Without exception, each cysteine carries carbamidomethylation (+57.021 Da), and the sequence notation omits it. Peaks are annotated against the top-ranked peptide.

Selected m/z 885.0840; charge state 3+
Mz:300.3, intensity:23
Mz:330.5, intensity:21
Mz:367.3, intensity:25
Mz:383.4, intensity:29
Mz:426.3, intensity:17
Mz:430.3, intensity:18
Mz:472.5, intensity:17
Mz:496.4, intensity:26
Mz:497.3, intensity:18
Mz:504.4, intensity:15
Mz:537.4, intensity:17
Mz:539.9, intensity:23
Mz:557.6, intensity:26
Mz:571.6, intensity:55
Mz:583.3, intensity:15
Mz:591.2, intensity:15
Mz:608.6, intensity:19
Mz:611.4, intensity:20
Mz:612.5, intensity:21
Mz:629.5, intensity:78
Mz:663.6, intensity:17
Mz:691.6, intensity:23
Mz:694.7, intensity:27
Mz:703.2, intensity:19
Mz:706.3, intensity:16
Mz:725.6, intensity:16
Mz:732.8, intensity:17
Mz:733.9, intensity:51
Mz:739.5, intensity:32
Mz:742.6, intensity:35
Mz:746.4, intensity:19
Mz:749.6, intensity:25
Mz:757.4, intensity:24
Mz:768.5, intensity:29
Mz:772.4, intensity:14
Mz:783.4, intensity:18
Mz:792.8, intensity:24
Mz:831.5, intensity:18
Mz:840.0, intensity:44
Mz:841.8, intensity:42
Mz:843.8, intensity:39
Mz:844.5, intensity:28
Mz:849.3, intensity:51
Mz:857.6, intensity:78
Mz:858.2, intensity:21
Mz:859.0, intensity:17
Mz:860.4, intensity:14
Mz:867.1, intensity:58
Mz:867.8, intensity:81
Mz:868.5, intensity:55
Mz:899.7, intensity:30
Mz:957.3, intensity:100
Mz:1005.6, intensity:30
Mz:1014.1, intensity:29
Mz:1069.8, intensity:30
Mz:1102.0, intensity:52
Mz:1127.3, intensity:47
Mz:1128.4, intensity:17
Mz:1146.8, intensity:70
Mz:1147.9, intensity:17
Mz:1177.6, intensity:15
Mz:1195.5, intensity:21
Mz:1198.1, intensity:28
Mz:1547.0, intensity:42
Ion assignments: {"y(5)": 571.6, "y(11)": 1146.8, "y(14)(2+)": 739.5, "y(16)(2+)": 841.8, "y(20)(2+)": 1069.8, "y(21)(2+)": 1127.3, "y(22)(2+)": 1177.6, "b(3)": 300.3, "b(6)": 629.5, "b(7)": 742.6, "b(8)": 857.6, "b(4)-18": 383.4, "b(6)-18": 611.4, "y(11) 13C": 1147.9}
Candidate peptides:
1. DALTDLLDDFGTDDGGFKGELPEGR | high, 90%
Modifications: none; Chemical formula: C114H173N29O44; Precursor mass error: +4.2 ppm; Bond coverage: 10 of 24; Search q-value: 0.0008; Precursor neutral mass: 2652.230 Da

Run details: The specimen is from Bombyx mori. The sample was digested using trypsin. Fragmentation was carried out by CID, with LTQ Orbitrap Velos as the instrument. Low-resolution MS/MS; allow 0.5 m/z on fragment masses.